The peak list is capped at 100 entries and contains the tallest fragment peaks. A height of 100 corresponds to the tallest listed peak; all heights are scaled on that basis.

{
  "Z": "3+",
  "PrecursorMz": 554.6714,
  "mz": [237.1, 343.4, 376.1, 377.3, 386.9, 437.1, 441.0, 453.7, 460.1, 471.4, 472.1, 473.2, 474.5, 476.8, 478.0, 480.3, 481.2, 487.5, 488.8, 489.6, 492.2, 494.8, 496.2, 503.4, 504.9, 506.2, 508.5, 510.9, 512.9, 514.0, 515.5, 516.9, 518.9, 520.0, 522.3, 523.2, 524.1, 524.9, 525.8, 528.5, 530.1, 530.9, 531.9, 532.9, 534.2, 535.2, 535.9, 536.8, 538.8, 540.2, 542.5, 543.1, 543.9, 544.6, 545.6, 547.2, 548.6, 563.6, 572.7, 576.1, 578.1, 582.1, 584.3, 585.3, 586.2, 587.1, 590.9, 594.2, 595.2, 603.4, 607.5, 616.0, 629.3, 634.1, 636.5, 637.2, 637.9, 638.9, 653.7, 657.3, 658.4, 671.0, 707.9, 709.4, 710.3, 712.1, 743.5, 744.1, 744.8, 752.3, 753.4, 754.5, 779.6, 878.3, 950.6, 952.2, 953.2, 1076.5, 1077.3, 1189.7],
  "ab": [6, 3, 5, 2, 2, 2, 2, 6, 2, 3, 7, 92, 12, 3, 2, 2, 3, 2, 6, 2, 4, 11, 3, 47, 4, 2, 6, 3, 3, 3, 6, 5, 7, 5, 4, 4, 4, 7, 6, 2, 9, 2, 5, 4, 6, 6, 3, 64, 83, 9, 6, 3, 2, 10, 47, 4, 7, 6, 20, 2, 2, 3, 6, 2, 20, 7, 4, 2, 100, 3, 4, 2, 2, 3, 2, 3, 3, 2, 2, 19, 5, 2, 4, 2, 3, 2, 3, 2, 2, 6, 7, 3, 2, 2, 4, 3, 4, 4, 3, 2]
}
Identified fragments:
| m/z | ion |
|---|---|
| 376.1 | y1 |
| 473.2 | y2 |
| 586.2 | y3 |
| 472.1 | b1 |
| 474.5 | b5^2+ |
| 1076.5 | b6 |
| 538.8 | b6^2+ |
| 1189.7 | b7 |
| 595.2 | b7^2+ |
| 587.1 | y3 isotope |
| 1077.3 | b6 isotope |
ID: (tmt)-K(gg)LSFQELPK(tmt)
Probability correct: 70%
Other candidates: (tmt)-FTSINNVALPK(tmt) (confidence 10%); none of these (confidence 20%)
Precursor neutral mass: 1660.992 Da

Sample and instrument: The sample comes from Saccharomyces cerevisiae. Sample details: run type: fraction series; method: TMT 2-plex, multinotch SPS-MS3, Orbitrap Fusion; fraction: fraction 6. The fragment scans are low resolution (about ±0.5 m/z).